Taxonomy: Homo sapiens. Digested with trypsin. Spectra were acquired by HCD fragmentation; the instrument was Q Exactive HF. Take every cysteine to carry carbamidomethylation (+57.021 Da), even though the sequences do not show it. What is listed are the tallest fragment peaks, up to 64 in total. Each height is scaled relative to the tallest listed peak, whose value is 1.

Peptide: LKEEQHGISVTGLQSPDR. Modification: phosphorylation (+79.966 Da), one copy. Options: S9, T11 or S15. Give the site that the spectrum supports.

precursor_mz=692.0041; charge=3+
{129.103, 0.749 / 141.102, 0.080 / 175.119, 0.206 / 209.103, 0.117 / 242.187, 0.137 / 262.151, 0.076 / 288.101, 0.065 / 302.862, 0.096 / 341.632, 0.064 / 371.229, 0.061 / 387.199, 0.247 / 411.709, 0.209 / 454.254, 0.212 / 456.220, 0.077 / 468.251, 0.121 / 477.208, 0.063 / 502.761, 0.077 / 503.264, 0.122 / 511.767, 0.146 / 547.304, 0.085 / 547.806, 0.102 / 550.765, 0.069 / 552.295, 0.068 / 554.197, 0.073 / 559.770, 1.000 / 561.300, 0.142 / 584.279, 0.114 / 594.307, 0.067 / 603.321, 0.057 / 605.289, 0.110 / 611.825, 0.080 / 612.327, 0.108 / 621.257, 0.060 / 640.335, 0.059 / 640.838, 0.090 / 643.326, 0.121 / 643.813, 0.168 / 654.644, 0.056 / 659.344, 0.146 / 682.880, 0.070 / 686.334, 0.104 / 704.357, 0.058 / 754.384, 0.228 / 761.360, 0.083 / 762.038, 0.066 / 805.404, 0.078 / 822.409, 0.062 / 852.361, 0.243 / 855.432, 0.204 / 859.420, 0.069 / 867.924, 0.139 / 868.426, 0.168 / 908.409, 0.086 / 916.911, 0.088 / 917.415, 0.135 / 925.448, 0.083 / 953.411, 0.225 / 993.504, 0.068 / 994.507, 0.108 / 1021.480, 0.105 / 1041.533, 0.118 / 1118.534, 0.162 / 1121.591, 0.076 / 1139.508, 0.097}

S15 is the modified position, so the peptide reads LKEEQHGISVTGLQS[Phospho]PDR. y4 at 554.197, b11 2+ at 611.825 and y7 at 852.361 can be explained by S15 but not by T11. Fits S15, not S9: b9 2+ at 511.767, y7 at 852.361 and y8 at 953.411.

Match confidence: 99%
Assignments: 175.12 = y1; 242.19 = b2; 341.63 = y5 2+; 371.23 = b3; 387.20 = y3; 411.71 = b7 2+; 456.22 = y4-H3PO4; 468.25 = b8 2+; 477.21 = y8 2+; 502.76 = b9-H2O 2+; 511.77 = b9 2+; 552.30 = b10-H2O 2+; 554.20 = y4; 561.30 = b10 2+; 584.28 = y5-H3PO4; 611.83 = b11 2+; 612.33 = b11 2+ iso1; 640.34 = b12 2+; 640.84 = b12 2+ iso1; 659.34 = precursor-H3PO4 3+; 686.33 = precursor-NH3 3+; 754.38 = y7-H3PO4; 822.41 = b7; 852.36 = y7; 855.43 = y8-H3PO4; 867.92 = y16-H3PO4 2+; 868.43 = y16-H3PO4 2+ iso1; 916.91 = y16 2+; 917.42 = y16 2+ iso1; 953.41 = y8; 1041.53 = y10-H3PO4; 1121.59 = b10; 1139.51 = y10